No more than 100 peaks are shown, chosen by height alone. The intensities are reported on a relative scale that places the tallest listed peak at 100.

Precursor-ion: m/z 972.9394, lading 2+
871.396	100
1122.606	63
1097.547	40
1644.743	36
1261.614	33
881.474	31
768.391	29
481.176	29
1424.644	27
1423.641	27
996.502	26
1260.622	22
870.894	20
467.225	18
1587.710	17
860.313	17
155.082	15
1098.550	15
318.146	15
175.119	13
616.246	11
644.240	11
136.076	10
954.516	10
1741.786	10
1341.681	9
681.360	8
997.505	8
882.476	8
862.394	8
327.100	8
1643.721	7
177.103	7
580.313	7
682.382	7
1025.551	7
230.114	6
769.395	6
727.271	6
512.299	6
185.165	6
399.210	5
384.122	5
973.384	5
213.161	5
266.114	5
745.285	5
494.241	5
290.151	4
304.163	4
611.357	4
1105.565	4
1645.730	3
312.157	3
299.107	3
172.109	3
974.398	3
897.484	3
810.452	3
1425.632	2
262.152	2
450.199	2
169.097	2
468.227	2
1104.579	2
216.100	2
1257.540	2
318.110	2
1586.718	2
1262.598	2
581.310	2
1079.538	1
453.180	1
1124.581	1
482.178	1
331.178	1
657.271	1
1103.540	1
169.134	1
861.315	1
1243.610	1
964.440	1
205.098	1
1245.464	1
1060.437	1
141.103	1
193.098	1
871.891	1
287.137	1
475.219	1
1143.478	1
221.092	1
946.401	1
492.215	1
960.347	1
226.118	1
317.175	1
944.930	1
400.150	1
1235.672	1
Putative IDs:
  GFPGYM[Dioxidation]YTDLSTIYER - 90%
Calculated mass: 1943.8611 Da | Bond coverage: 14 of 15 | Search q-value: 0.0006 | From protein: Vacuolar proton pump subunit B (SMACR_06242, A0A8S8ZRD6) | Order not shown by the fragments: G1-F2
Peak annotations:
  1097.547 y9
  1261.614 y10 iso1
  881.474 y7
  768.391 y6
  481.176 PGYM[Dioxidation] internal
  1424.644 y11 iso1
  1423.641 y11
  996.502 y8
  1260.622 y10
  870.894 y14++
  467.225 y3
  1098.550 y9 iso1
  318.146 PGY internal
  175.119 y1
  644.240 PGYM[Dioxidation]Y internal
  136.076 imm Y
  681.360 y5
  997.505 y8 iso1
  882.476 y7 iso1
  1643.721 y13
  177.103 a2
  580.313 y4
  769.395 y6 iso1
  384.122 GYM[Dioxidation] internal
  745.285 PGYM[Dioxidation]YT internal
  304.163 y2
  450.199 y3-NH3
  468.227 y3 iso1
  1586.718 y12
  1079.538 y9-H2O
  482.178 PGYM[Dioxidation] internal iso1
  964.440 parent-NH3++
  205.098 b2
  287.137 y2-NH3

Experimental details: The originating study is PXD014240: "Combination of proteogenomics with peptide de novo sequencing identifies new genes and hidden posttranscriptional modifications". Origin (species): Sordaria macrospora. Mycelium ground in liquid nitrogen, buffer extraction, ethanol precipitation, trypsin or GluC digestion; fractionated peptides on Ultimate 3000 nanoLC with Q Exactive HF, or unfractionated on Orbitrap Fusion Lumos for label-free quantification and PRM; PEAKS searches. Sample details: strain: R19027 (wild type); genotype: wild type; genome: PRJNA391581; material: mycelium; time: 7 days; medium: BMM liquid medium; method: trypsin digestion, pH 8. Enzyme: trypsin.